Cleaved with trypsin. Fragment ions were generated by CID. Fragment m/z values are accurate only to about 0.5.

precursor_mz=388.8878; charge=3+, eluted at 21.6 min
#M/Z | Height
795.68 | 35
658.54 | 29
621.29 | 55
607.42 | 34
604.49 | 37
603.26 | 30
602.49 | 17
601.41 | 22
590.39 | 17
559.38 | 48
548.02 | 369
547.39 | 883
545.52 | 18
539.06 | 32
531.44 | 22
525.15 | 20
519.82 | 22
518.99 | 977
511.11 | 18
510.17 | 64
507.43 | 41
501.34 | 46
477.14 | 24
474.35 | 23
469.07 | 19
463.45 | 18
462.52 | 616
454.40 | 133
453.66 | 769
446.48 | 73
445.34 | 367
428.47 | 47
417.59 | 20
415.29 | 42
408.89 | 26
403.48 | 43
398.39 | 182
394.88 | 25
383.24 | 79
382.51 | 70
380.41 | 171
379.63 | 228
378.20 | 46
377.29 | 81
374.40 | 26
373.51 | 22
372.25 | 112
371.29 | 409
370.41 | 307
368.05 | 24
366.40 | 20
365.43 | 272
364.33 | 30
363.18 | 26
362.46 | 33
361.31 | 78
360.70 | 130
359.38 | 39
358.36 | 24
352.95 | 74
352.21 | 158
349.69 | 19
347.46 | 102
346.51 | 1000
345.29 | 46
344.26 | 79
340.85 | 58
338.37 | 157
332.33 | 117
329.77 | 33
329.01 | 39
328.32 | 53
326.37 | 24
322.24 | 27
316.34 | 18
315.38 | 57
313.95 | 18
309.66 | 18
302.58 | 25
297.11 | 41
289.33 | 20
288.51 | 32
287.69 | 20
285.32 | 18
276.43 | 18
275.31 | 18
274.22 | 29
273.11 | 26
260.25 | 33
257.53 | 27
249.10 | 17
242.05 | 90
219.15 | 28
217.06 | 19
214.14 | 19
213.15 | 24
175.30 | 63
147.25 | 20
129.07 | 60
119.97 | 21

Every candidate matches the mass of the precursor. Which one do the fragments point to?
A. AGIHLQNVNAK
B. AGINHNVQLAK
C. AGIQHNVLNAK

Answer: C

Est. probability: 99%
Ion assignments:
332.33 y3
445.34 y4
658.54 y6
398.39 y7++
462.52 y8++
518.99 y9++
346.51 y9+++
547.39 y10++
365.43 y10+++
242.05 b3
370.41 b4
507.43 b5
621.29 b6
360.70 b7++
446.48 y4 isotope